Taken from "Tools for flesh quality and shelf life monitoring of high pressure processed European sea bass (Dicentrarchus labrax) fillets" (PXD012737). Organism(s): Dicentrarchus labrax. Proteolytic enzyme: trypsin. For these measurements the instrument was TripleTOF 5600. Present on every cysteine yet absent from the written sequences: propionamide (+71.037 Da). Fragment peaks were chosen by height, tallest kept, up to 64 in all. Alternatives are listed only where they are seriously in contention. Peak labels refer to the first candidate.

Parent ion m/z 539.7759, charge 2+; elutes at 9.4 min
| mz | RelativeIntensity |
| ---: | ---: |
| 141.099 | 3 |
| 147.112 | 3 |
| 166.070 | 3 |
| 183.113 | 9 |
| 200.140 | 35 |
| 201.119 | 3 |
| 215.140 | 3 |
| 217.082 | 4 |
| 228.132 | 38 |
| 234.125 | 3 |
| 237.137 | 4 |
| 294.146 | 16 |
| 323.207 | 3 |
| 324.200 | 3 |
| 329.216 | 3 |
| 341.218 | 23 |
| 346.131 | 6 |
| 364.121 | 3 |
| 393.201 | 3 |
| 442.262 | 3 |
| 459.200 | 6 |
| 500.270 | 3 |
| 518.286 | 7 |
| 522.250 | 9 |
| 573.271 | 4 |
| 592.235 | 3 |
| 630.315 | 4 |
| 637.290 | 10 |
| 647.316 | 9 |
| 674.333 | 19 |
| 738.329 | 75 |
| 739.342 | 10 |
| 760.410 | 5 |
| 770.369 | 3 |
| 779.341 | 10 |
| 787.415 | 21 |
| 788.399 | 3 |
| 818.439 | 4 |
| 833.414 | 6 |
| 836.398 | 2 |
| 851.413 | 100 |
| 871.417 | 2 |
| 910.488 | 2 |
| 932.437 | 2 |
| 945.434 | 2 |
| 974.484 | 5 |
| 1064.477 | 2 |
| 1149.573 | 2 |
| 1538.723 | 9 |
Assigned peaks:
- y1, 147.112
- y2, 294.146
- y4, 522.250
- y5, 637.290
- y6, 738.329
- y7, 851.413
- b2, 228.132
- b3, 341.218
- b4, 442.262
- b8, 932.437
- y3-CH4SO, 329.216
- y6-CH4SO, 674.333
- y7-CH4SO, 787.415
- y7-H2O, 833.414
- b3-H2O, 323.207
- a2, 200.140
- IT internal, 215.140
- TD internal, 217.082
Best hit: NLITDEVM[Oxidation]K, probability 99%
Monoisotopic mass: 1077.5376 Da
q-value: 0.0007